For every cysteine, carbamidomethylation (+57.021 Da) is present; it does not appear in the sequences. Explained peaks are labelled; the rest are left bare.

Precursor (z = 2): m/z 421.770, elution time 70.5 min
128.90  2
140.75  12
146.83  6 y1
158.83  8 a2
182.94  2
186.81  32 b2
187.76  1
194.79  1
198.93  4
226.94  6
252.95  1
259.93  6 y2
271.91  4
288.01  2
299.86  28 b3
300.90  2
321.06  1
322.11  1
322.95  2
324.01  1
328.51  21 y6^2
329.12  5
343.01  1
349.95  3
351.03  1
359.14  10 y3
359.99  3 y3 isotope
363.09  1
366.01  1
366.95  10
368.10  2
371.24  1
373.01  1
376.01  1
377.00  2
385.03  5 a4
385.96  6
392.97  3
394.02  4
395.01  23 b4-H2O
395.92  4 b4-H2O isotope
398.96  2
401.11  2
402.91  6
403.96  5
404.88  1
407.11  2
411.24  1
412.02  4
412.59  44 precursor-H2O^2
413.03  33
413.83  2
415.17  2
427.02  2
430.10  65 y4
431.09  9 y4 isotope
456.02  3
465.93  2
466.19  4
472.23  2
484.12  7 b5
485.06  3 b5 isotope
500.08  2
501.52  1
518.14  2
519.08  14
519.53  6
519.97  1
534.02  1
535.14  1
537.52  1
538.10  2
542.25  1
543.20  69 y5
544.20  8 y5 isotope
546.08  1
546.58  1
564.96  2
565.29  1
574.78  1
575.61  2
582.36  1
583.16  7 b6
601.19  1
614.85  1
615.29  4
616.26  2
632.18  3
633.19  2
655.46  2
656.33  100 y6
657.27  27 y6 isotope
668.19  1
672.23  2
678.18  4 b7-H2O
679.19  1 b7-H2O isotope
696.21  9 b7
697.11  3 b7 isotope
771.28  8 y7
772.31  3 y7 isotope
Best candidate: ADLLAVLK
Posterior probability: 0.99
PTMs: none | Chemical formula: C39H71N9O11 | Matched intensity: 70% | Backbone bonds with an ion: 7 of 7 | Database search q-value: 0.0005 | Measured neutral mass: 841.525 Da | Order not shown by the fragments: none

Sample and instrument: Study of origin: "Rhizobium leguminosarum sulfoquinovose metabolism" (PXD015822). Sample organism: Rhizobium cf. leguminosarum. The sample: material: whole cell lysate; treatment: sulfoquinovose. The digest was prepared with trypsin. Run on LTQ Orbitrap Elite, fragmented with CID. Fragments were measured at unit resolution, so match them within 0.5 m/z.